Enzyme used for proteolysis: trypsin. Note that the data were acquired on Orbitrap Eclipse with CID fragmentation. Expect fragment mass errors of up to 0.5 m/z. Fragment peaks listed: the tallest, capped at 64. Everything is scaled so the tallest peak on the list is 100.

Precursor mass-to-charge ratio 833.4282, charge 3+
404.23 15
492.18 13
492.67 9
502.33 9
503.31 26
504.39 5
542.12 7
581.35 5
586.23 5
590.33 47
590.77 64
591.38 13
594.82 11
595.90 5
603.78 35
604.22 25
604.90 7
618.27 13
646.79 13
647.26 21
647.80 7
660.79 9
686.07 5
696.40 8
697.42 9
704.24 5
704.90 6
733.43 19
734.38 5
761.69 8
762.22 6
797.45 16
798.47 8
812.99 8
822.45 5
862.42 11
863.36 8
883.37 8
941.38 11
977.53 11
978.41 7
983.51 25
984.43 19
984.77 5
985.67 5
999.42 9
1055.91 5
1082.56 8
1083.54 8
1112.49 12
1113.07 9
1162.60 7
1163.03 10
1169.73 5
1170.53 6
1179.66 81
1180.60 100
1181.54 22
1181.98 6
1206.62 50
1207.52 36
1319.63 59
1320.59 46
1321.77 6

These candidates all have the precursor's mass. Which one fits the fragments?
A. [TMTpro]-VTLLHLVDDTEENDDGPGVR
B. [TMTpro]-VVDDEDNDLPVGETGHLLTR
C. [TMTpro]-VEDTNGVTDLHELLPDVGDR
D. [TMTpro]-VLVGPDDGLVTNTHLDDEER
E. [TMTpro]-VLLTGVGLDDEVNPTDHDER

B, namely [TMTpro]-VVDDEDNDLPVGETGHLLTR. A count of matched b and y ions gives 6 for A, 26 for B, 4 for C, 4 for D and 6 for E.

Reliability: 99%
Fragment assignments: 404.23 [b1], 492.18 [y9^2], 502.33 [y4], 503.31 [b2], 504.39 [b2 iso1], 581.35 [y11-H2O^2], 590.77 [y11^2], 603.78 [b8^2], 618.27 [b3], 647.26 [y12^2], 696.40 [y6], 733.43 [b4], 734.38 [b4 iso1], 761.69 [y14^2], 797.45 [y7], 798.47 [y7 iso1], 862.42 [b5], 883.37 [y16^2], 941.38 [y17^2], 977.53 [b6], 978.41 [b6 iso1], 983.51 [y9], 984.43 [y9 iso1], 999.42 [b16^2], 1082.56 [y10], 1112.49 [b18^2], 1163.03 [b19^2], 1179.66 [y11], 1206.62 [b8], 1207.52 [b8 iso1], 1319.63 [b9], 1320.59 [b9 iso1]